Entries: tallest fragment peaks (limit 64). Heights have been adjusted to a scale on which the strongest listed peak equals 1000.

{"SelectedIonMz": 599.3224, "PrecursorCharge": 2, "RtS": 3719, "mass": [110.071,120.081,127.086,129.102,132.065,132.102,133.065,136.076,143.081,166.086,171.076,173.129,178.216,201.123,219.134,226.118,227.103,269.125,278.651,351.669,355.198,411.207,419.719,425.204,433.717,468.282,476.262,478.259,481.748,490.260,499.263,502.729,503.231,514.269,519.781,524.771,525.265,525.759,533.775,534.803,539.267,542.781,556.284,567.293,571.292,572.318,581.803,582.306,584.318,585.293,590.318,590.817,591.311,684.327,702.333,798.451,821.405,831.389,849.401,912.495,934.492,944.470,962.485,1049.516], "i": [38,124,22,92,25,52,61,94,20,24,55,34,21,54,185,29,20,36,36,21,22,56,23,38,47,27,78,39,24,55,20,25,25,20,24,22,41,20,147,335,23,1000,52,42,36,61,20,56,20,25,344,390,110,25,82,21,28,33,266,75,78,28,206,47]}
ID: ERNRYFISL 99%
PTMs: none | Formula: C54H84N16O15 | Mass error: +0.0 ppm | Bonds covered: 7 of 8 | Source protein: E3 ubiquitin-protein ligase RNF25 (RNF25, Q96BH1) | Location: 257-265 | Organism: Homo sapiens | Order not fixed by the main ion series: Y5-F6
Fragment matches: parent-H2O++ isotope (590.82), parent-H2O++ (590.32), y8++ (534.80), b6-NH3 (849.40), b7-NH3 (962.49), y2 (219.13), b8++ (533.78), immonium F (120.08), immonium Y (136.08), b5-NH3 (702.33), y7 (912.50), b7++ (490.26), y2-H2O (201.12), y1 (132.10), b8-NH3 (1049.52), b6++ (433.72), b8-NH3++ (525.27), b6-NH3++ (425.20), b4++ (278.65), b2-NH3 (269.13), b7-NH3++ (481.75), b4-NH3 (539.27), b8-H2O++ (524.77), y6 (798.45), b5-NH3++ (351.67)

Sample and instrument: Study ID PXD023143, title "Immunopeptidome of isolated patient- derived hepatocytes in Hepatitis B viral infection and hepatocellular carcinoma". In terms of species, the sample is from Homo sapiens. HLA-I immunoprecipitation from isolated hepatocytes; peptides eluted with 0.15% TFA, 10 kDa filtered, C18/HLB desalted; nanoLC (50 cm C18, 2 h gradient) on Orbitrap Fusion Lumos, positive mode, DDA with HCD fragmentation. Sample conditions: extract: HLA-I bound peptides (immunoprecipitation). The peptides were not produced by a protease digestion step. These are HCD spectra acquired on Orbitrap Fusion Lumos.